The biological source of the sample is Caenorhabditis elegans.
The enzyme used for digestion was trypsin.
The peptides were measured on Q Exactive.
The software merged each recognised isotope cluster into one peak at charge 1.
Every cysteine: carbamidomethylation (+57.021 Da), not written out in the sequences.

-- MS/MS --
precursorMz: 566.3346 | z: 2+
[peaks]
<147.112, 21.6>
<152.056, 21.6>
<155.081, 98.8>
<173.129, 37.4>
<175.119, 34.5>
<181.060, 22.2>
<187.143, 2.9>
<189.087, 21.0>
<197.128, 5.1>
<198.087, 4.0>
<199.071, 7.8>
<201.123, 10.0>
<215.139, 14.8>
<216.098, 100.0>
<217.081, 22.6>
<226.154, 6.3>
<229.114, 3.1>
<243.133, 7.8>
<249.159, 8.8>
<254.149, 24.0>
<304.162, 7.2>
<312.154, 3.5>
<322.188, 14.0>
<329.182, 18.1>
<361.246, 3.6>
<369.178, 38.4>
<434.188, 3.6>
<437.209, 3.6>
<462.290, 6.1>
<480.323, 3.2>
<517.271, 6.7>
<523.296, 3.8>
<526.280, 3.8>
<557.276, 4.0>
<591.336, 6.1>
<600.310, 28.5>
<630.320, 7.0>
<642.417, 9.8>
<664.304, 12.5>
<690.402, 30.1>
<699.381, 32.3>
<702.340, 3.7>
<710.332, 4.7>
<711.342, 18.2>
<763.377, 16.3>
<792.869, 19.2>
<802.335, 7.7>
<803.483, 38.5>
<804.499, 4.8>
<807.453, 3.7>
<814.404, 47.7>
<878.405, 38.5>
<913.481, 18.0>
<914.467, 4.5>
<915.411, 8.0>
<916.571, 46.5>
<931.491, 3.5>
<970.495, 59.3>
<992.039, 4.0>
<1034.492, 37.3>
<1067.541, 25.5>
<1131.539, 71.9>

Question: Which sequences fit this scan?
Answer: SQILVETTLK (firm)

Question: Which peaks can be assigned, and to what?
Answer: 147.112 is y1, 198.087 is b2-H2O, 199.071 is b2-NH3, 216.098 is b2, 312.154 is b3-NH3, 329.182 is b3, 361.246 is y3, 462.290 is y4, 591.336 is y5, 690.402 is y6, 803.483 is y7, 916.571 is y8

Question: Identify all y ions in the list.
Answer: y1, y3, y4, y5, y6, y7 and y8.

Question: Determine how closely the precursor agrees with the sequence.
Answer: Using the theoretical m/z of 566.3346, one obtains an error of 0.0 ppm.

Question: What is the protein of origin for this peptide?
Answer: Retrotransposon-like protein 1 (retr-1, P34431), residues 128 to 137; number of other genes with the same peptide: 1.

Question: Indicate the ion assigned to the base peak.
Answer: Assignment for m/z 216.098: b2, i.e. the first 2 residues (SQ), charge 1+.